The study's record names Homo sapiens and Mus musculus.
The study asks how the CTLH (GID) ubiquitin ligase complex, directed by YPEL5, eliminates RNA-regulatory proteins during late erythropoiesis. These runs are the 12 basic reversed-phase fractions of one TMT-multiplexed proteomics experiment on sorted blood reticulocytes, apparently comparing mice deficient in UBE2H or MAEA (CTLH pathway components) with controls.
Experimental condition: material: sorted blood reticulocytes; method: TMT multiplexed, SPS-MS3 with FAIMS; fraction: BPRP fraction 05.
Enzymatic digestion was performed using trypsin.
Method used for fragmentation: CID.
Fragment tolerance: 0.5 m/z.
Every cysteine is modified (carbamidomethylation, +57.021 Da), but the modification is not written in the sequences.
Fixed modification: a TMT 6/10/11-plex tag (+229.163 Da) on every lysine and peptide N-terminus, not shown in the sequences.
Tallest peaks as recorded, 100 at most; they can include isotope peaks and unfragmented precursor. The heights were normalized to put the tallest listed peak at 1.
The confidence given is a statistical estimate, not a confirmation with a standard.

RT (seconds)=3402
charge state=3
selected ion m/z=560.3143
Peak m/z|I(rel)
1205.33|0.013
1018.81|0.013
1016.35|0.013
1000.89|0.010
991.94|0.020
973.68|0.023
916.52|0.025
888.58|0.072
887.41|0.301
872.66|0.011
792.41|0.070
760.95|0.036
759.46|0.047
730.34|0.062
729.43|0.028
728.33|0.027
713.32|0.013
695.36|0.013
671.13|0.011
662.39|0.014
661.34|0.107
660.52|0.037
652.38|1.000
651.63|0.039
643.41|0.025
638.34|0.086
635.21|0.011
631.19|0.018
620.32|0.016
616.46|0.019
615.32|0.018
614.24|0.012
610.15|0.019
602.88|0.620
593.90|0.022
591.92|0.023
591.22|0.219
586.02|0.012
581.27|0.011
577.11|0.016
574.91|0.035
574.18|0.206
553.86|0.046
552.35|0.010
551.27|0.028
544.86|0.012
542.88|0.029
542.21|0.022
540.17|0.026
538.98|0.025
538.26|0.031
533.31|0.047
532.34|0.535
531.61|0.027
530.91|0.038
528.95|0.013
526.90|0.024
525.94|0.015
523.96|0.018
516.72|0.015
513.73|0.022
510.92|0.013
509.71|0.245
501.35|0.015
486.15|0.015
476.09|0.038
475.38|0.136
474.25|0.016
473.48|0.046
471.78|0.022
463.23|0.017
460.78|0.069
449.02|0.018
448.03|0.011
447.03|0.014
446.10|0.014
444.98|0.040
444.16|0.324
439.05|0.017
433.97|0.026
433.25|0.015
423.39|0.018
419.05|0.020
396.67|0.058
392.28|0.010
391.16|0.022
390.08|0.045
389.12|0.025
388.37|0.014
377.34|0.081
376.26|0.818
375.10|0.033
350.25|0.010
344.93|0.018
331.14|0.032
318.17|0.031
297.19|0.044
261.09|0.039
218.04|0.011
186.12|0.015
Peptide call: DVFPAQMEGVK - 0.99
Mods: only the fixed ones
Chemical formula: C70[13C]8H125N15[15N]2O21S
Calculated mass: 1677.9166 Da
Precursor error: +2.7 ppm
Explained intensity: 73%
Bonds covered: 7 of 10
Measured neutral mass: 1677.921 Da
Residues the ladder does not order: D1-F3, P4-A5
Annotation:
ion	m/z
y4 2+	331.14
y1	376.26
y1 13C	377.34
y5 2+	396.67
b6 2+ or b2	444.16
y6 2+	460.78
y2	475.38
b7 2+	509.71
y3	532.34
y3 13C	533.31
b8 2+	574.18
b3	591.22
b9 2+	602.88
b10 2+	652.38
y4	661.34
y4 13C	662.39
b5	759.46
y5	792.41
b6	887.41
b6 13C	888.58